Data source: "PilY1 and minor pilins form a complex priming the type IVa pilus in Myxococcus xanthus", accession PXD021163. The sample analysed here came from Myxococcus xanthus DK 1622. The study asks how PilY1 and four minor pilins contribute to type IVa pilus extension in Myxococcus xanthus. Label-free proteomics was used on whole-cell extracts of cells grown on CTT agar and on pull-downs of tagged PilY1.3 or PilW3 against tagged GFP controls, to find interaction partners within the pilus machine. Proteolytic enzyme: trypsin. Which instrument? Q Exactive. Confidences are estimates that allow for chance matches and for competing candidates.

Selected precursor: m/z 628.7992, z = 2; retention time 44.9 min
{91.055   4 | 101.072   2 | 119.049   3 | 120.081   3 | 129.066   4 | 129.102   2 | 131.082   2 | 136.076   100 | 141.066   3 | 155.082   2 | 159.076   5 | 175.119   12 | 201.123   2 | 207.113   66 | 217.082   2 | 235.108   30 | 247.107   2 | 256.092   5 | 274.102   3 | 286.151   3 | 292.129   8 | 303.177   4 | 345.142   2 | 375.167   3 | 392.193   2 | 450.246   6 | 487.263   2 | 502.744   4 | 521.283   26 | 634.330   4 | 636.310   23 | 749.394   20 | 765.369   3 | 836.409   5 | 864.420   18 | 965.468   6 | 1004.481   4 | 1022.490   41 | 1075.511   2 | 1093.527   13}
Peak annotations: [(101.07, "imm. Q"), (120.08, "imm. F"), (131.08, "internal GT-CO"), (136.08, "imm. Y"), (141.07, "internal GT-H2O"), (159.08, "internal GT"), (175.12, "y1+"), (207.11, "a2+"), (217.08, "internal TD"), (235.11, "b2+"), (256.09, "internal GTD-H2O"), (274.10, "internal GTD"), (286.15, "y2-NH3+"), (292.13, "b3+"), (303.18, "y2+"), (345.14, "internal AGTD"), (375.17, "b4-H2O+"), (450.25, "y3+"), (502.74, "y9-H2O++"), (521.28, "y4+"), (636.31, "y5+"), (749.39, "y6+"), (864.42, "y7+"), (965.47, "y8+"), (1004.48, "y9-H2O+"), (1022.49, "y9+"), (1075.51, "y10-H2O+"), (1093.53, "y10+")]
Possible peptides: {"YAGTDLDAFQR": 0.99}
Chemical formula: C55H81N15O19
Monoisotopic mass: 1255.5833 Da
Error: +0.4 ppm
Intensity explained: 92%
Organism: Myxococcus xanthus
Stretches of unproven order: none
Likely co-fragmented peptide: AGAGYAMFSPQR (2+, m/z 628.30): b2+ 129.07, y4+ 487.26, y5+ 634.33, y6+ 765.37, y7+ 836.41